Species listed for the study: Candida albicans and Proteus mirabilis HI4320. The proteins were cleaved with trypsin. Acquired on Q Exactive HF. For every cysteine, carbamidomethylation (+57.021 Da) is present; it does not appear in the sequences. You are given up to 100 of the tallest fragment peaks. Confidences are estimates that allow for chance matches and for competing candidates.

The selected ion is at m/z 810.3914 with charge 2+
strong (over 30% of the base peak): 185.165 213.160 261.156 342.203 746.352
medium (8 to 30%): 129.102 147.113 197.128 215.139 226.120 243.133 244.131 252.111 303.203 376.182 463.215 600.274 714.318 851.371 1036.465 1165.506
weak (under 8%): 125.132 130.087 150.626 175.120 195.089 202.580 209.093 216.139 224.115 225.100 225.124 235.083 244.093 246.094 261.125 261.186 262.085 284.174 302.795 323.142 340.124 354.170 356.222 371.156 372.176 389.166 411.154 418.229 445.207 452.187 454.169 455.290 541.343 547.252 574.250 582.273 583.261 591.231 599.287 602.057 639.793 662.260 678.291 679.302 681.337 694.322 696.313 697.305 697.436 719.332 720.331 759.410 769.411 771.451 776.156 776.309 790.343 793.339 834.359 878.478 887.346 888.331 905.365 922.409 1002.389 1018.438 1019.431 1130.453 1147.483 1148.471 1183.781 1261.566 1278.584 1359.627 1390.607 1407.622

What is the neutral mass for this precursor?
That works out to 1618.768 Da: (m/z − 1.00728) × 2.

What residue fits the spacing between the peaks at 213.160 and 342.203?
Between the peaks lies a gap of 129.043, matching glutamate (E), for which the residue mass is 129.043.

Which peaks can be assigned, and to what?
129.102 [y1-18]; 130.087 [y1-17]; 147.113 [y1]; 185.165 [a2]; 213.160 [b2]; 215.139 [int(IE-28)]; 224.115 [int(HN-28)]; 225.100 [int(HS)]; 225.124 [int(IE-18)]; 243.133 [int(IE)]; 244.093 [int(EN)]; 244.131 [y2-17]; 252.111 [int(HN)]; 261.156 [y2]; 340.124 [int(HSN(deam))]; 342.203 [b3]; 356.222 [int(IEI)]; 372.176 [int(EIE)]; 376.182 [y3]; 389.166 [int(HNH)]; 445.207 [y4-18]; 452.187 [int(ENAH)]; 454.169 [int(NHSN(deam))]; 455.290 [b4]; 463.215 [y4]; 574.250 [y10-18^2]; 582.273 [y5-18]; 583.261 [y10^2]; 600.274 [y5]; 639.793 [y11^2]; 681.337 [b6-17]; 696.313 [y6-18]; 714.318 [y6]; 769.411 [b7]; 834.359 [y7-17]; 851.371 [y7]; 922.409 [y8]; 1018.438 [y9-18]; 1019.431 [y9-17]; 1036.465 [y9]; 1147.483 [y10-18]; 1148.471 [y10-17]; 1165.506 [y10]; 1261.566 [y11-17]; 1278.584 [y11]; 1359.627 [b12]; 1390.607 [y12-17]; 1407.622 [y12]

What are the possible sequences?
VIEIENAHNHSN(deam)NK
Reliability: high, 99%

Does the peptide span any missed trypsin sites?
No, none.

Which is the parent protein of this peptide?
Exported protein (PMI1739, B4EZ36, Proteus mirabilis), residues 154 to 167.

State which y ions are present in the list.
y1, y2, y3, y4, y5, y6, y7, y8, y9, y10, y11 and y12.

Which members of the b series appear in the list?
b2, b3, b4, b7 and b12.